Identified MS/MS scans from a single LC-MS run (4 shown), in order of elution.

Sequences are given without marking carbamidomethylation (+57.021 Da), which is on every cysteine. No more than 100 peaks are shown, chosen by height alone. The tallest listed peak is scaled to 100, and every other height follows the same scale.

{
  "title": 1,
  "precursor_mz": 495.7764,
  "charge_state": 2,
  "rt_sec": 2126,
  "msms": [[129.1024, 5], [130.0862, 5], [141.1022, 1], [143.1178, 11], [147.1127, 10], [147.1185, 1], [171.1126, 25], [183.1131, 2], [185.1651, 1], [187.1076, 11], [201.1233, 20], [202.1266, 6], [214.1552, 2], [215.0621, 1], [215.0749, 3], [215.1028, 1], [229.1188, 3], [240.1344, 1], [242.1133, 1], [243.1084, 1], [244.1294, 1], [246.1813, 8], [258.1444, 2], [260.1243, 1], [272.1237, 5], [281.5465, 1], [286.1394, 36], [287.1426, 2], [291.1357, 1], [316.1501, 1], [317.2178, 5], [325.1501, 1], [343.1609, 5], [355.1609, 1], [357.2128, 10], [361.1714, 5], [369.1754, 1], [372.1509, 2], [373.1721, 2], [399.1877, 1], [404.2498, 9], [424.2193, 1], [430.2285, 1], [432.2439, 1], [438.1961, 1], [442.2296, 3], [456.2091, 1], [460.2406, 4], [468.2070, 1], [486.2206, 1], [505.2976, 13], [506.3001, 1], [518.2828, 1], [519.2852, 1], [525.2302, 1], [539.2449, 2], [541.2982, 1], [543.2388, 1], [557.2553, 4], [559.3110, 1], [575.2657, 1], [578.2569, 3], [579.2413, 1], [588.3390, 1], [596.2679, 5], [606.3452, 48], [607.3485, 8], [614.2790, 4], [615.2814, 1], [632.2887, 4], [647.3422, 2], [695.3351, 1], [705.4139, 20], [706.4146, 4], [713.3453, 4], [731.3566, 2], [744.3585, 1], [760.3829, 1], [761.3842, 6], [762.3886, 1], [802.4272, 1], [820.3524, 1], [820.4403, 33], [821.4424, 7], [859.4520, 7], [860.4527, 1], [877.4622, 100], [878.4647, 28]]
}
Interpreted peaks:
| m/z | ion |
|---|---|
| 147.1127 | y1 |
| 246.1813 | y2 |
| 317.2178 | y3 |
| 404.2498 | y4 |
| 505.2976 | y5 |
| 606.3452 | y6 |
| 705.4139 | y7 |
| 820.4403 | y8 |
| 877.4622 | y9 |
| 171.1126 | b2 |
| 286.1394 | b3 |
| 129.1024 | y1-H2O |
| 130.0862 | y1-NH3 |
| 588.3390 | y6-H2O |
| 802.4272 | y8-H2O |
| 859.4520 | y9-H2O |
| 430.2285 | y9-H2O 2+ |
| 143.1178 | a2 |
| 258.1444 | a3 |
| 183.1131 | internal-VT-H2O |
| 187.1076 | internal-DV-CO |
| 201.1233 | internal-VT |
| 215.1028 | internal-DV |
| 242.1133 | internal-TSA-H2O |
| 260.1243 | internal-TSA |
| 272.1237 | internal-GDV |
| 316.1501 | internal-DVT |
| 361.1714 | internal-TTSA |
| 373.1721 | internal-GDVT |
| 202.1266 | internal-VT 13C |
| 287.1426 | b3 13C |
| 506.3001 | y5 13C |
| 607.3485 | y6 13C |
| 706.4146 | y7 13C |
| 821.4424 | y8 13C |
| 860.4527 | y9-H2O 13C |
| 878.4647 | y9 13C |
Best candidate: IGDVTTSAVK, 99%
Modified residues: none | Error: -1.1 ppm | Matched intensity: 82%
Another precursor seems to contribute: DLNQEIEK, 2+, precursor 494.75. Ions: b2 229.1188, b3 343.1609, y4 518.2828, b6 713.3453, y6 760.3829

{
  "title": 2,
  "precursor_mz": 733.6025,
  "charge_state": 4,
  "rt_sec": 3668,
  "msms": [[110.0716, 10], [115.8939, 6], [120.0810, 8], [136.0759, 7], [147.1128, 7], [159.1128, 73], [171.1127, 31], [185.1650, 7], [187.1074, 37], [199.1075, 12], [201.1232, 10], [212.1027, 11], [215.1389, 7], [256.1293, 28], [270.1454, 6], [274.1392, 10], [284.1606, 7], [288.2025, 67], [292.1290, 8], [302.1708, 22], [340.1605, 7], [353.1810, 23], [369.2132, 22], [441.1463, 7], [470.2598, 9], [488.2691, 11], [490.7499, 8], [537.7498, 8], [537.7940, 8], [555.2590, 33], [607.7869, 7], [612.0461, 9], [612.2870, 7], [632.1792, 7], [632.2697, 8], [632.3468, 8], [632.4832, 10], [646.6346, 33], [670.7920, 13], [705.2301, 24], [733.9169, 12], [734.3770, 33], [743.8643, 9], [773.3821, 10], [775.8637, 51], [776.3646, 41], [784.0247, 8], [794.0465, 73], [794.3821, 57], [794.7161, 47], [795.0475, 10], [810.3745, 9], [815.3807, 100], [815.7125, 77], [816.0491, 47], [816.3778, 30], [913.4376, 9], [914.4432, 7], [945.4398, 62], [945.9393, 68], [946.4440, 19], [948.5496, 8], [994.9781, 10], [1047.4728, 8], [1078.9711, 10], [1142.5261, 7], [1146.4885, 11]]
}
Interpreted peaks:
| m/z | ion |
|---|---|
| 288.2025 | y2 |
| 1146.4885 | y9 |
| 670.7920 | y11 2+ |
| 775.8637 | y13 2+ |
| 945.4398 | y16 2+ |
| 994.9781 | y17 2+ |
| 815.3807 | y21 3+ |
| 187.1074 | b2 |
| 274.1392 | b3 |
| 488.2691 | b5 |
| 743.8643 | y13-CH4SO 2+ |
| 256.1293 | b3-H2O |
| 369.2132 | b4-H2O |
| 470.2598 | b5-H2O |
| 913.4376 | b18-NH3 2+ |
| 159.1128 | a2 |
| 171.1127 | internal-LG |
| 199.1075 | internal-TP |
| 201.1232 | internal-SL |
| 212.1027 | internal-PN |
| 215.1389 | internal-LT |
| 284.1606 | internal-SLT-H2O |
| 302.1708 | internal-SLT |
| 340.1605 | internal-PNQ |
| 555.2590 | internal-PPM(ox)NV |
| 110.0716 | immonium H |
| 776.3646 | y13 2+ 13C |
| 815.7125 | y21 3+ 13C |
| 816.0491 | y21 3+ 13C2 |
| 816.3778 | y21 3+ 13C3 |
| 945.9393 | y16 2+ 13C |
| 946.4440 | y16 2+ 13C2 |
Best candidate: SVSLTPPM(ox)NVPNQPLGHGWM(ox)SHEDLR, 90%
Modified residues: oxidation on M8 and oxidation on M20 | Error: +0.2 ppm | Matched intensity: 65%

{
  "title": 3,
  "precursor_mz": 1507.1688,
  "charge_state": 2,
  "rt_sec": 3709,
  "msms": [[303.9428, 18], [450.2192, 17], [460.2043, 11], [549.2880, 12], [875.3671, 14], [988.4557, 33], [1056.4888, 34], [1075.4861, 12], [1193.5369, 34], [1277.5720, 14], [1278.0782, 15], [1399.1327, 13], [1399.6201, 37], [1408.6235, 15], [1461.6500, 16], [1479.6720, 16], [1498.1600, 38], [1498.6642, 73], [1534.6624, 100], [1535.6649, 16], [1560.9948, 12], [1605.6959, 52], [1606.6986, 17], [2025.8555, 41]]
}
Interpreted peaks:
| m/z | ion |
|---|---|
| 450.2192 | y4 |
| 549.2880 | y5 |
| 1056.4888 | y10 |
| 1193.5369 | y11 |
| 1534.6624 | y14 |
| 1605.6959 | y15 |
| 2025.8555 | y18 |
| 1277.5720 | y23 2+ |
| 1399.1327 | y25 2+ |
| 460.2043 | b4 |
| 875.3671 | b8 |
| 988.4557 | b9 |
| 1075.4861 | b10 |
| 1408.6235 | b12 |
| 1479.6720 | b13 |
| 1461.6500 | b13-H2O |
| 1498.1600 | prec-H2O 2+ |
| 1278.0782 | y23 2+ 13C |
| 1498.6642 | prec-H2O 2+ 13C |
| 1535.6649 | y14 13C |
| 1606.6986 | y15 13C |
Best candidate: TDKDSEAQISWFAPEDHGYGTEVSSEK, 90%
Modified residues: none | Error: -1.0 ppm | Matched intensity: 90%

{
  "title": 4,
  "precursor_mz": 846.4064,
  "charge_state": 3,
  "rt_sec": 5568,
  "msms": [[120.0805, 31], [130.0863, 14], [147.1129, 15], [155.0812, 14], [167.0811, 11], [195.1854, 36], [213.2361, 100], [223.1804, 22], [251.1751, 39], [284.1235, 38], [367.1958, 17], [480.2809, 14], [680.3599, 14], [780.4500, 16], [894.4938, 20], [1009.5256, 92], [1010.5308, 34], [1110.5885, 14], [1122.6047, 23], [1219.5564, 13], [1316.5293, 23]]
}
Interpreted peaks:
| m/z | ion |
|---|---|
| 147.1129 | y1 |
| 367.1958 | y3 |
| 480.2809 | y4 |
| 680.3599 | y6 |
| 894.4938 | y8 |
| 1009.5256 | y9 |
| 1122.6047 | y10 |
| 155.0812 | b2 |
| 284.1235 | b3 |
| 1316.5293 | b13 |
| 130.0863 | y1-NH3 |
| 1010.5308 | y9 13C |
Best candidate: GPELGPETSM(ox)EGDVLDTLEALGYK, 90%
Modified residues: oxidation on M10 | Error: +3.3 ppm | Matched intensity: 53%

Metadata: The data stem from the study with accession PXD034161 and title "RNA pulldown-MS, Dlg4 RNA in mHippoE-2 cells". This sample is of Mus musculus origin. The study seeks RNA-binding proteins that prefer m6A-modified RNA, using a biotinylated RNA bait from a known m6A site in the Dlg4 (PSD-95) mRNA 3'-UTR. Lysates of a mouse hippocampal cell line were pulled down with m6A-RNA, unmodified A-RNA or no RNA, and the eluates were compared by proteomics. Biotinylated synthetic RNA baits (A or m6A) on streptavidin-agarose incubated with mHippoE-2 cell lysate, washed at least five times, eluted with free biotin; LC-MS/MS on Q Exactive HF. Conditions of this sample: strain: mHippoE-2; material: hippocampal cell line lysate; extract: RNA pulldown, streptavidin-agarose, biotin elution. Cleavage enzyme: trypsin. Data were collected on Q Exactive HF.